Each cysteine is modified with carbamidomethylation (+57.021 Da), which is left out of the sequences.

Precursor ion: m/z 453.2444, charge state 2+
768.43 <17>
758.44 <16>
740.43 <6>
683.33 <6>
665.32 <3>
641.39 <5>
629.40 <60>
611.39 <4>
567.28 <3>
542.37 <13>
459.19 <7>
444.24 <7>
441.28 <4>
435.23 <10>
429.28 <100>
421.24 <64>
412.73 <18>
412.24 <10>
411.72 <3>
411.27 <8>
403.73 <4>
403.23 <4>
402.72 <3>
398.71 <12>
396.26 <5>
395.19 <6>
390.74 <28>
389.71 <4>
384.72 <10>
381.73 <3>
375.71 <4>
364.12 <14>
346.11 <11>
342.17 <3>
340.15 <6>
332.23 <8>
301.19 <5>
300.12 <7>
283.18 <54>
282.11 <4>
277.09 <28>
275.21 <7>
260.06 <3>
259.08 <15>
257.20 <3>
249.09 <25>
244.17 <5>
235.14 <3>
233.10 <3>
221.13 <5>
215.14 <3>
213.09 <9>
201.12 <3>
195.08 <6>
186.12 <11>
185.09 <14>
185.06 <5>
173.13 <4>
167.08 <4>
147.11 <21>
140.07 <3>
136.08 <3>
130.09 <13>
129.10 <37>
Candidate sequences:
1. M(ox)ESLPGKK, very strong, 99%
PTMs: oxidation on M1
Formula: C38H68N10O13S
Calculated monoisotopic mass: 904.4688 Da
Intensity explained: 71%
Order taken from the database: none
Peaks accounted for: 429.28 = y(4); 421.24 = prec-64^2; 629.40 = y(6); 283.18 = int PGK; 129.10 = y(1)-18; 277.09 = b(2); 249.09 = a(2); 147.11 = y(1); 758.44 = y(7); 259.08 = b(2)-18; 364.12 = b(3); 130.09 = y(1)-17; 542.37 = y(5); 186.12 = int GK; 346.11 = b(3)-18; 213.09 = b(2)-64; 332.23 = y(3); 411.27 = y(4)-18; 300.12 = b(3)-64; 275.21 = y(2); 459.19 = b(4)-18; 444.24 = prec-18^2; 740.43 = y(7)-18; 396.26 = int LPGK; 611.39 = y(6)-18; 173.13 = int SL-28; 567.28 = b(6)-64; 201.12 = int SL; 257.20 = y(2)-18; 215.14 = y(4)^2

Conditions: This sample is of Homo sapiens origin. Fragmentation by HCD.